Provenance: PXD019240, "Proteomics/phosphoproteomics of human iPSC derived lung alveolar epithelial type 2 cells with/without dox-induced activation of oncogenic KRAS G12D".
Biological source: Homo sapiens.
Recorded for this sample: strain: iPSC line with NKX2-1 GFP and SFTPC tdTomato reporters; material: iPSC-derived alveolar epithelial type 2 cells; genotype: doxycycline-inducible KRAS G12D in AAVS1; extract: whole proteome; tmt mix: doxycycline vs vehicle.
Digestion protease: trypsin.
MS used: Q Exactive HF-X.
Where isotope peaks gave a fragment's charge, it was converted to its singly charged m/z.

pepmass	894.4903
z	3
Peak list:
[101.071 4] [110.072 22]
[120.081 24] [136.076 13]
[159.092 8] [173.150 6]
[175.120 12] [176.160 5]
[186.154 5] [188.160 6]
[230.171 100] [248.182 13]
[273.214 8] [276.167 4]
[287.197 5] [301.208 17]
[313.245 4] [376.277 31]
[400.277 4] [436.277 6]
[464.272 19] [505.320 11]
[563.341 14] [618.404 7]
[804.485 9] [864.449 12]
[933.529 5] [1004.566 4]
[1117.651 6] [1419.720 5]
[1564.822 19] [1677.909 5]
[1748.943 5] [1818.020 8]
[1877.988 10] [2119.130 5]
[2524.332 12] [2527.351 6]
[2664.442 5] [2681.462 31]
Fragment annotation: imm Y = 136.076, imm W = 159.092, tag ion = 230.171, a1 = 273.214, b1 = 301.208, y1 = 376.277, a2 = 436.277, b2 = 464.272, y2 = 505.320, b3 = 563.341, y3 = 618.404, y4 = 804.485, b5 = 864.449, y5 = 933.529, y6 = 1004.566, y7 = 1117.651, b9 = 1564.822, b10 = 1677.909, b11 = 1748.943, y11 = 1818.020, b12 = 1877.988, y13 = 2119.130, precursor = 2681.462
Interpretation: (+229.16)-AYVWDNNK(+229.16)DLAEWLEK(+229.16) [high]
Modifications: a TMT 6/10/11-plex tag on the N-terminus, a TMT 6/10/11-plex tag on K8 and a TMT 6/10/11-plex tag on K16 | Calculated monoisotopic mass: 2680.4469 Da | Precursor error: +0.8 ppm | Bonds covered: 11 of 15 | Protein match: Acetyl-CoA carboxylase 1 (ACACA, Q13085) | Protein's organism: Homo sapiens | Neutral mass: 2680.449 Da | Order not shown by the fragments: W4-D5, N6-D9